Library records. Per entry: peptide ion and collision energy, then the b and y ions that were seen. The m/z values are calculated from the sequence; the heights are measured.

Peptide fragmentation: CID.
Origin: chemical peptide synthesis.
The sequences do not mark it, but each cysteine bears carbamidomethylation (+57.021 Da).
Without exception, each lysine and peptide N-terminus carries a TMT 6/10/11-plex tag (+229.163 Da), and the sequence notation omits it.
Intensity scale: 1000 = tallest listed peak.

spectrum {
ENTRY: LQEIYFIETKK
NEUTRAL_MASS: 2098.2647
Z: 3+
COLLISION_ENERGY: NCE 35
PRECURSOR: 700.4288
#ProductMz,int,assignment
343.25,263,b1
367.27,53,y2++
376.28,368,y1
417.79,526,y3++
471.31,158,b2
482.32,263,y4++
538.86,342,y5++
600.36,421,b3
612.39,263,y6++
713.44,290,b4
733.53,79,y2
750.47,526,y8++
814.99,316,y9++
834.58,211,y3
862.51,421,b10++
876.50,290,b5
879.02,1000,y10++
963.62,526,y4
1023.57,263,b6
1076.71,105,y5
1136.66,132,b7
1223.78,105,y6
1265.70,184,b8
1386.84,53,y7
}

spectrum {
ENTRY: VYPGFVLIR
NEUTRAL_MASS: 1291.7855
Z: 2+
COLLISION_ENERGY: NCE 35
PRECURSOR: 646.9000
#ProductMz,int,assignment
288.20,200,y2
324.22,50,y5++
329.24,660,b1
352.73,40,y6++
401.29,120,y3
482.78,60,y8++
492.30,600,b2
500.36,130,y4
589.35,550,b3
646.38,10,b4
704.45,100,y6
793.44,500,b5
801.50,1000,y7
892.51,640,b6
964.56,940,y8
1005.60,380,b7
1118.68,280,b8
}

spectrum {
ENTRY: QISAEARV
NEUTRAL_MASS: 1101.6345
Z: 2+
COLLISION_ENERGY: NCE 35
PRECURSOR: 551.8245
#ProductMz,int,assignment
345.22,680,y3
358.23,110,b1
471.31,90,b2
474.27,10,y4
493.29,280,b7++
545.30,20,y5
558.34,40,b3
629.38,90,b4
632.34,110,y6
745.42,130,y7
758.42,1000,b5
829.46,80,b6
}

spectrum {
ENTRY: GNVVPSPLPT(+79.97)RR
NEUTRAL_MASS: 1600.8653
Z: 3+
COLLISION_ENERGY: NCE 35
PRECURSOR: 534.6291
#ProductMz,int,assignment
410.22,10,y6++
453.73,20,y7++
500.30,20,b3
502.26,1000,y8++
599.37,30,b4
722.37,50,y5
1003.51,10,y8
}

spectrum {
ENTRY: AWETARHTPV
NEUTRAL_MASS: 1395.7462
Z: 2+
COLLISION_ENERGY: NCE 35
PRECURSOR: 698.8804
#ProductMz,int,assignment
215.14,211,y2
301.21,395,b1
316.19,53,y3
340.70,53,y6++
453.25,132,y4
472.76,395,b6++
487.29,316,b2
541.29,342,b7++
548.78,105,y9++
591.81,1000,b8++
609.35,816,y5
616.33,790,b3
640.34,684,b9++
680.38,842,y6
717.38,158,b4
781.43,763,y7
788.41,211,b5
910.47,316,y8
944.52,579,b6
1081.57,105,b7
1096.55,605,y9
1182.62,290,b8
}